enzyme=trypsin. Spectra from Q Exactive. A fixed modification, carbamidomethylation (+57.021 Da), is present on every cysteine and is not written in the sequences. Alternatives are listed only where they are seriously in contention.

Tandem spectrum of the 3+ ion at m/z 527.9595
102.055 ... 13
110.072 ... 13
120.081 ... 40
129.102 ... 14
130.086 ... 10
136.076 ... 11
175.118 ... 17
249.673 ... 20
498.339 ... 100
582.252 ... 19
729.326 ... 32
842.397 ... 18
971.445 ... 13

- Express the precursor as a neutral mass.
  1580.857 Da, from (m/z − 1.00728) × 3.

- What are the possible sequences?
  - DTDHLFLELPLLR 0.99

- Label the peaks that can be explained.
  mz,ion
102.055,imm(E)
110.072,imm(H)
120.081,imm(F)
175.118,y1
249.673,y4++
498.339,y4
582.252,b5
842.397,b7
971.445,b8

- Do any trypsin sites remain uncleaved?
  Count: 0.

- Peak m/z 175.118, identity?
  That's y1 at m/z 175.118, in other words the last residue (R), charge 1+.